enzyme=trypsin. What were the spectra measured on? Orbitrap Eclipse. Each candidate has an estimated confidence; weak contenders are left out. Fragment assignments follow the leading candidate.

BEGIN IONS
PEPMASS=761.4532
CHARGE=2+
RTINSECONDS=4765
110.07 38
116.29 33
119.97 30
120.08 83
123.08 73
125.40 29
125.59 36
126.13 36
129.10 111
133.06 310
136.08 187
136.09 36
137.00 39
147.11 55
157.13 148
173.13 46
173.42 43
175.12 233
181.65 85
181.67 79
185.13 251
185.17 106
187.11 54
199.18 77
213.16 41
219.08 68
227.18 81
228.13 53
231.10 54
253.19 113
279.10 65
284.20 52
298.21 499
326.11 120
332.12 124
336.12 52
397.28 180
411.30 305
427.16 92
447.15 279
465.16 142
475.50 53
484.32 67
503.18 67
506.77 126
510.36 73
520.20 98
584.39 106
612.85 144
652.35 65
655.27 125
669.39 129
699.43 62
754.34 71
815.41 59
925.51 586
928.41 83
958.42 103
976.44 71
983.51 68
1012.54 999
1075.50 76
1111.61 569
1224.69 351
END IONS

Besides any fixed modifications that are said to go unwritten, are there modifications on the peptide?
No, there is none to report.

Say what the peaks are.
y1 +K (147.11); y5 (584.39); y6 +D (699.43); y8 +PE (925.51); y9 +S (1012.54); y9²⁺ (506.77); y10 +V (1111.61); y11 +L (1224.69); y11²⁺ (612.85); y12²⁺ +I (669.39); b2 +AL (185.13); b3 +I (298.21); b4 +L (411.30); b5 +V (510.36); y1-H2O (129.10); a2 (157.13); int. LV-CO (185.17); int. VS (187.11); int. LI-CO (199.18); int. LV (213.16); int. LI (227.18)

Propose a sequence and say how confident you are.
ALILVSPEDRPALK (99%)

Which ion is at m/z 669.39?
m/z 669.39 is y12²⁺: the last 12 residues (ILVSPEDRPALK), charge 2+.

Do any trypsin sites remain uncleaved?
No missed sites.